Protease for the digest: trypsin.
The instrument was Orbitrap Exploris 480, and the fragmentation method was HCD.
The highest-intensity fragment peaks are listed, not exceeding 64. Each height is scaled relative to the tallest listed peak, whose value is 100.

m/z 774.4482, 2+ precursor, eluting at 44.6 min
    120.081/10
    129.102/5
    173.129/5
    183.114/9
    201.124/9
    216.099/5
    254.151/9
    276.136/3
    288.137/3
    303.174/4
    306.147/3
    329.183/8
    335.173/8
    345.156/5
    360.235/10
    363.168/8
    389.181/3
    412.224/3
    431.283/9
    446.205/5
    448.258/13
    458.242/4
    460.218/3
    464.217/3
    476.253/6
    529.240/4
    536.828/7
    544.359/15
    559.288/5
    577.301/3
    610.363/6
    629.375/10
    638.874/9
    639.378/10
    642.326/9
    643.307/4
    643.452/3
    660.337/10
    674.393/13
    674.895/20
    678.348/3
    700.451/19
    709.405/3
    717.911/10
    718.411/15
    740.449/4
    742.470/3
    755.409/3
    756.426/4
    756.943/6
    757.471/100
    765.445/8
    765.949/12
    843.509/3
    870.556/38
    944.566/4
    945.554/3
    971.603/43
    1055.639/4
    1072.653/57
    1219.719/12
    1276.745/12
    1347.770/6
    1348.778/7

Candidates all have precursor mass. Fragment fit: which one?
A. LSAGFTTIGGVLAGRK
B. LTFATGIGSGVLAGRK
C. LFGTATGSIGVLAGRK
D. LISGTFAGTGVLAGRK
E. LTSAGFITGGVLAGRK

It is A, LSAGFTTIGGVLAGRK.

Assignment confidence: confident, 99%
Fragment annotation:
360.24	y3
544.36	y5
700.45	y7
757.47	y8
870.56	y9
971.60	y10
1072.65	y11
536.83	y11^2
1219.72	y12
610.36	y12^2
1276.75	y13
638.87	y13^2
1347.77	y14
674.39	y14^2
717.91	y15^2
201.12	b2
329.18	b4
476.25	b5
577.30	b6
678.35	b7
129.10	y1-H2O
740.45	y8-NH3
183.11	b2-H2O
254.15	b3-H2O
458.24	b5-H2O
559.29	b6-H2O
660.34	b7-H2O
173.13	a2
448.26	a5
765.45	precursor-H2O^2
216.10	int(SAG)
276.14	int(AGF)
288.14	int(GFT-H2O)
306.15	int(GFT)
363.17	int(SAGF)
120.08	imm F
639.38	y13^2 isotope
674.90	y14^2 isotope
718.41	y15^2 isotope
765.95	precursor-H2O^2 isotope
1348.78	y14 isotope